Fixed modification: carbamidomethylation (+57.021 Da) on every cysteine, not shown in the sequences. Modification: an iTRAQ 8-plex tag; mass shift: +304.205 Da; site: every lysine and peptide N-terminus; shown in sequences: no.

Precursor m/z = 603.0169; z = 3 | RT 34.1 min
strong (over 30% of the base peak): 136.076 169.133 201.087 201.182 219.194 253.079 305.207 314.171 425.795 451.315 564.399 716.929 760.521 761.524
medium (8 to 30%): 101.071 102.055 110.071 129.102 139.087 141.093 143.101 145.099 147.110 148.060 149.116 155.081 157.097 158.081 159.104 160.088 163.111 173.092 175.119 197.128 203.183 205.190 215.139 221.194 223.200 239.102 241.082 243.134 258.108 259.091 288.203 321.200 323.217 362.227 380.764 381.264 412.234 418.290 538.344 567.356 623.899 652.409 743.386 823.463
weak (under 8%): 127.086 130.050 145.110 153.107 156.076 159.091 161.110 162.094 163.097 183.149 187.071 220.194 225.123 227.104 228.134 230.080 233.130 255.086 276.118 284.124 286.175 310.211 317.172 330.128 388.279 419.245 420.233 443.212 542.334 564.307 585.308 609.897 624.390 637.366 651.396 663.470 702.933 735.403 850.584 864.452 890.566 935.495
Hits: {"IKPEGIGEVQE": "fairly confident, 90%"}
PTMs: only the fixed ones; Theoretical neutral mass: 1806.0348 Da; Mass error: -3.3 ppm; Cleavages seen: 8 of 10; Source protein: aldehyde dehydrogenase (NAD(+)) (C7M84_005178, A0A3R7PT34); Position in protein: 133-143; Precursor neutral mass: 1806.029 Da; Termini: one end was not made by the enzyme
Explained peaks:
  101.071 Q immonium
  102.055 E immonium
  130.050 y1-H2O
  148.060 y1
  258.108 y2-H2O
  259.091 y2-NH3
  276.118 y2
  418.290 b1
  425.795 b2^2+
  567.356 b5^2+
  623.899 b6^2+
  652.409 b7^2+
  716.929 b8^2+
  850.584 b2

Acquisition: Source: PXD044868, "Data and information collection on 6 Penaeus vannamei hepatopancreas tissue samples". Material from Penaeus vannamei was analysed. The sample: material: hepatopancreas; treatment: white spot syndrome virus infection; time: 12 h post infection. The protease used was trypsin. The spectra were recorded on Q Exactive HF.